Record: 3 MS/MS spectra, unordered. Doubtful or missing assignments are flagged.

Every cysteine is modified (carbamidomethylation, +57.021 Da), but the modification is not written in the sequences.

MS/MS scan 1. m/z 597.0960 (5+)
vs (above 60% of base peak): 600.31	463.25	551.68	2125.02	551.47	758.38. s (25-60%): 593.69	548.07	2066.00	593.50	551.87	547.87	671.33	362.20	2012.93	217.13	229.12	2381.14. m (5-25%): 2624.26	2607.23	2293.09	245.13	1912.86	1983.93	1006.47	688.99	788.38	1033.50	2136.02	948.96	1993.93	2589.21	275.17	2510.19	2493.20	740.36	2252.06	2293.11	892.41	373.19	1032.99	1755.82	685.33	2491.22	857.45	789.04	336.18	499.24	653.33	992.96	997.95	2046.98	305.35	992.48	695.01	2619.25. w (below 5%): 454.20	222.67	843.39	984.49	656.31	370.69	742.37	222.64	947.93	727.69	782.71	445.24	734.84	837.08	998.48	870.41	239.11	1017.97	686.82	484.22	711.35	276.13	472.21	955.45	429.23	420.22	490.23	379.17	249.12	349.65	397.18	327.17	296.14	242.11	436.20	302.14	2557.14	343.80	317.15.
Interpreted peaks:
ion	m/z
y3 +AGK	275.17
y4 +S	362.20
y5 +T	463.25
y6 +H	600.31
y7 2+ +A	336.18
y8 +S	758.38
y9 +V	857.45
y9 2+	429.23
y21 3+	727.69
y23 +SL	2381.14
y24 3+ +Q	837.08
y26 5+ +PF	551.47
b2 +LD	229.12
b17	1912.86
b18 2+ +V	1006.47
b19 +L	2125.02
y5-H2O	445.24
y7-H2O 2+	327.17
y8-H2O	740.36
y8-H2O 2+	370.69
y9-H2O 2+	420.22
y24-H2O	2491.22
b17-H2O 2+	947.93
b18-H2O	1993.93
b18-NH3 2+	997.95
b21-H2O	2293.11
precursor-H2O 5+	593.50
precursor-NH3 5+	593.69
PF-CO internal	217.13
HT internal	239.11
PF internal	245.13
FQ internal	276.13
SAH internal	296.14
TSAG internal	317.15
PFQ internal	373.19
SAHT internal	397.18
y26 5+ iso1	551.68
y26 5+ iso2	551.87
Top hit: LDPFQSLSVASIERDESVLVSAHTSAGK and a calcium ion in place of two protons (+37.947 Da), position not fixed by the fragments
Match probability: 0.40

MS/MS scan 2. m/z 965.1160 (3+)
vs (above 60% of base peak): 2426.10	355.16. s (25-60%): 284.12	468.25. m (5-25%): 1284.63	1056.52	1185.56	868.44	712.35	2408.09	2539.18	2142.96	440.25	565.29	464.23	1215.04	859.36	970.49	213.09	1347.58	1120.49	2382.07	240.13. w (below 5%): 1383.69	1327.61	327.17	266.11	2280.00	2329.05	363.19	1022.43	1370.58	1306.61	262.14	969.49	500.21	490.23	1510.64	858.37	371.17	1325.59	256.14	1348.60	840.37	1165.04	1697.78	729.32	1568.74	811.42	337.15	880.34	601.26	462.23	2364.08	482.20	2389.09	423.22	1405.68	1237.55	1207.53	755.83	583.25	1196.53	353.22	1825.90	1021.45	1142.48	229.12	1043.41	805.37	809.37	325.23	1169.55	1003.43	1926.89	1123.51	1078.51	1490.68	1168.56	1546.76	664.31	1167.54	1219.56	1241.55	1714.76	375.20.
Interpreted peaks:
ion	m/z
y2 +DK	262.14
y3 +T	363.19
y4 +T	464.23
y5 +T	565.29
y6 +F	712.35
y7 +V	811.42
y8 +G	868.44
y9 +T	969.49
y10 +S	1056.52
y11 +E	1185.56
y12 +V	1284.63
y13 +V	1383.69
y14 +Y	1546.76
y15 +E(+21.98)	1697.78
y18 +TGA	1926.89
y20 +SE	2142.96
y22 +PW	2426.10
y23 +I	2539.18
b2 +DP	213.09
b3 +A	284.12
b4 +A	355.16
b5 +I	468.25
b13	1347.58
b14 +Y	1510.64
b22	2329.05
y11-H2O	1167.54
y22-H2O	2408.09
b3-H2O	266.11
b4-H2O	337.15
a4	327.17
a5	440.25
VE internal	229.12
PAA internal	240.13
PAAI internal	353.22
PWS internal	371.17
PWSE internal	500.21
PWSET internal	601.26
Top hit: DPAAIPWSETGAEYVVESTGVFTTTDK with a sodium ion in place of a proton (+21.982 Da); the site is not settled
Match probability: 0.90

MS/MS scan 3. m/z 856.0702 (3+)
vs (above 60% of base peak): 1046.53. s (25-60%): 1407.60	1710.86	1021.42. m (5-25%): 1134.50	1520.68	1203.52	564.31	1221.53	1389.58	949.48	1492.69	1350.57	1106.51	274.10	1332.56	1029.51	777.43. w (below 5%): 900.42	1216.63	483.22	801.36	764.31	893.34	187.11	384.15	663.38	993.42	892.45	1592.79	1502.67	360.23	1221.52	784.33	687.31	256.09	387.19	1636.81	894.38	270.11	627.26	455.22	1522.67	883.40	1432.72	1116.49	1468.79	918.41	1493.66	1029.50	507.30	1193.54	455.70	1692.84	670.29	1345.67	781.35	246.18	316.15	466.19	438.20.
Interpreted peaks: no assignments
Top hit: unassigned

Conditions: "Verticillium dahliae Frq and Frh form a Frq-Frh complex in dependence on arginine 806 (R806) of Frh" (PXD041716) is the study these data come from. Origin (species): Verticillium dahliae JR2. Peptides were produced with trypsin as the protease. Recorded on Q Exactive HF. Peaks come from MaxQuant's processed lists, in which most multiply charged fragments are given as 1+.